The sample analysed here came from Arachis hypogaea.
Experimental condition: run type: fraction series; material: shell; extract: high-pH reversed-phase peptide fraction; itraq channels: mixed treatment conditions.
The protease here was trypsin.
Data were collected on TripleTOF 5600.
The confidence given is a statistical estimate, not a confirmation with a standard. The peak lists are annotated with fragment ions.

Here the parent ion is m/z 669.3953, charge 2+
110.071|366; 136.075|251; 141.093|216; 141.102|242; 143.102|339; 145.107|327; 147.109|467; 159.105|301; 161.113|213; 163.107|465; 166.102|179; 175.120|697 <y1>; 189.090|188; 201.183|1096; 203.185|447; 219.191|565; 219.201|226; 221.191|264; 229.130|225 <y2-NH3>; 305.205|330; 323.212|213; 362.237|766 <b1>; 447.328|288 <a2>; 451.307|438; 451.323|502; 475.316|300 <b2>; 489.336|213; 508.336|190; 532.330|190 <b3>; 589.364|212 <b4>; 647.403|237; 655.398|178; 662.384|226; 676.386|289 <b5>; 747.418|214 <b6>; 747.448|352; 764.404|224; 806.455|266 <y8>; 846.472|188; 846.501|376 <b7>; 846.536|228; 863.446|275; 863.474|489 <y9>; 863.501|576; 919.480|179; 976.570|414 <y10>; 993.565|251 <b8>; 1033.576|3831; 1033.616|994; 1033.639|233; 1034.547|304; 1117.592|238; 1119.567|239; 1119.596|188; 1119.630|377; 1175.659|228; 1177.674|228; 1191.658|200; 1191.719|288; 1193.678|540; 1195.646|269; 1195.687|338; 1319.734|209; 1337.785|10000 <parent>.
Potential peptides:
- [iTRAQ8plex]-GLGGSAVFVAR (fairly confident, 90%)
Elemental formula: C53[13C]7H100N17[15N]O16
Monoisotopic mass: 1336.7770 Da
Share of listed intensity explained: 44%
Bond coverage: 9 of 10
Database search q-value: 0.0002
Order taken from the database: V9-A10